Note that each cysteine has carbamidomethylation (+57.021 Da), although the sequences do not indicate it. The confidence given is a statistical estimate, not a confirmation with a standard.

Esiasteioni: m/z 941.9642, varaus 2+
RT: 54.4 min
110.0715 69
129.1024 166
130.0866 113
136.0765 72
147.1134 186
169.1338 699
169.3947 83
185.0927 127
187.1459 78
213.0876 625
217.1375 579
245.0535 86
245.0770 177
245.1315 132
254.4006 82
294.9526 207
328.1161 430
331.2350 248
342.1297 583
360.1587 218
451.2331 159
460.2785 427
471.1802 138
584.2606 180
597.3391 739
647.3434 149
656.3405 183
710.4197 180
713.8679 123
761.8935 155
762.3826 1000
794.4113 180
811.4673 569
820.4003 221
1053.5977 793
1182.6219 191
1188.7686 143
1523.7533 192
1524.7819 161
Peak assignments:
147.11,y1
331.24,y3
460.28,y4
597.34,y5
710.42,y6
811.47,y7
1053.60,y9
1182.62,y10
656.34,y11^2
713.87,y12^2
1523.75,y13
762.38,y13^2
245.13,b2
360.16,b3
129.10,y1-18
130.09,y1-17
647.34,y11-18^2
217.14,a2
185.09,int(DP-28)
213.09,int(DP)
245.08,int(DE)
328.12,int(DPD)
342.13,int(PDE)
451.23,int(LHEA)
584.26,int(PDEQ[Deamidated]L)
110.07,immonium H
Sequences that fit: {"IMDPDEQ[Deamidated]LETLHEALK": 0.99}
Modified residues: deamidation on Q7; Elemental formula: C81H131N19O30S; Monoisotopic mass: 1881.9030 Da; Mass error: +5.8 ppm; Cleavages seen: 12 of 15; Taxon: Homo sapiens; Order not shown by the fragments: I1-M2, L8-E9, A14-L15

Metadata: The sample analysed here came from Homo sapiens. Enzyme used for proteolysis: trypsin. Fragmentation by HCD.